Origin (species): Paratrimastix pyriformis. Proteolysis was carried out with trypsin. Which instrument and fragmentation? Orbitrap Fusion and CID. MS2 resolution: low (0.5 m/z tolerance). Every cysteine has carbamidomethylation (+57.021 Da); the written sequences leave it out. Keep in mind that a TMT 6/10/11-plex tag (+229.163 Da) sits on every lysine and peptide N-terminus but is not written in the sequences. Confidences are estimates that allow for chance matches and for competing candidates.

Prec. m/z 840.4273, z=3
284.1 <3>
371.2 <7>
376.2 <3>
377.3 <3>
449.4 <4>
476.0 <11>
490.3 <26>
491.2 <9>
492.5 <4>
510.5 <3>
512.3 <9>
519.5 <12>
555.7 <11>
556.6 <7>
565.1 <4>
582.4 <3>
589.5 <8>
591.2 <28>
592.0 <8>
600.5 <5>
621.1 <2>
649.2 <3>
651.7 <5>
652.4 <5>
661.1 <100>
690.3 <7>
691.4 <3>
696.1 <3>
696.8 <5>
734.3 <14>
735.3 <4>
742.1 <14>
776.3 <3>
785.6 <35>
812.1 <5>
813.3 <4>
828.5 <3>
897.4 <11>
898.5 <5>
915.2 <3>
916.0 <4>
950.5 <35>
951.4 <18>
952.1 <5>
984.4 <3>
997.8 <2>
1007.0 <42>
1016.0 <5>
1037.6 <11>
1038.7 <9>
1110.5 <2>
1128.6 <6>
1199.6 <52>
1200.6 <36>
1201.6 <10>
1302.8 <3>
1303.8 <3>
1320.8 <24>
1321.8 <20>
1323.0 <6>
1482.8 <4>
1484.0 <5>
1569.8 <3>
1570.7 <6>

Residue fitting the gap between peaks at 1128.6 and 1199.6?
Between the peaks lies a gap of 71.0, matching alanine (A), for which the residue mass is 71.0.

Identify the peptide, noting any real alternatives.
GCSSIYSGSAPWSPYTVNK (prob. 0.99)

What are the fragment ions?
{"376.2": "y1", "476.0": "y6++", "490.3": "y2", "491.2": "y2 13C", "519.5": "y7++", "555.7": "b9-H2O++", "589.5": "y3", "591.2": "b10-H2O++", "600.5": "b10++", "661.1": "y9++", "690.3": "y4", "691.4": "y4 13C", "696.8": "y10++", "734.3": "b5", "735.3": "b5 13C", "742.1": "b12++", "785.6": "b13++", "812.1": "y13++", "897.4": "b6", "898.5": "b6 13C", "950.5": "y6", "951.4": "y6 13C", "984.4": "b7", "1037.6": "y7", "1038.7": "y7 13C", "1110.5": "b9-H2O", "1128.6": "b9", "1199.6": "b10", "1200.6": "b10 13C", "1320.8": "y9", "1321.8": "y9 13C", "1482.8": "b12", "1569.8": "b13"}

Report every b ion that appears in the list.
b5, b6, b7, b9, b10, b12 and b13.

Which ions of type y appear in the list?
y1, y2, y3, y4, y6, y7, y9, y10 and y13.

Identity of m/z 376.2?
m/z: 376.2 | Ion: y1 | Description: the last residue (K), charge 1+

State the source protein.
pyruvate dehydrogenase (NADP(+)) (B0F472), residues 845 to 863 (other genes whose proteins hold it: 1).